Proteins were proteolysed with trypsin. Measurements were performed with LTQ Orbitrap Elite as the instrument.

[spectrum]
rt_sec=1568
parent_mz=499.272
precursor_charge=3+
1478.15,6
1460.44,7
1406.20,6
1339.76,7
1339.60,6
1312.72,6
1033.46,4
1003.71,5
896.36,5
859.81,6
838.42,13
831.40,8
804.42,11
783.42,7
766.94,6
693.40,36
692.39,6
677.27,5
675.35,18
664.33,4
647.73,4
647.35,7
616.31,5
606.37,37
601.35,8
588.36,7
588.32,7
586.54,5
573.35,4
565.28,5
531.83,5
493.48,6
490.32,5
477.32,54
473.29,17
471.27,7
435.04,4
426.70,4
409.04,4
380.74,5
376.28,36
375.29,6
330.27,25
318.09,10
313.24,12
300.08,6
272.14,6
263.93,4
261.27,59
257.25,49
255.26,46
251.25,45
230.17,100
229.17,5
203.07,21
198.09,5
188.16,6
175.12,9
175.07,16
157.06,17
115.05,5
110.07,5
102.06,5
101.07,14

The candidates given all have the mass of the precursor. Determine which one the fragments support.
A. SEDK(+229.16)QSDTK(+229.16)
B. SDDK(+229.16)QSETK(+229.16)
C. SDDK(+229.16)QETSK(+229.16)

Pick B, SDDK(+229.16)QSETK(+229.16).

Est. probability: 0.99
Matched peaks:
* 101.07 = imm. Q
* 102.06 = imm. E
* 175.07 = a2
* 203.07 = b2
* 230.17 = cleaved tag
* 300.08 = b3-H2O
* 318.09 = b3
* 376.28 = y1
* 477.32 = y2
* 573.35 = K(+229.16)QS internal
* 588.32 = DDK(+229.16) internal
* 588.36 = y3-H2O
* 601.35 = DK(+229.16)Q internal
* 606.37 = y3
* 647.35 = a4
* 675.35 = b4
* 693.40 = y4
* 804.42 = y5-NH3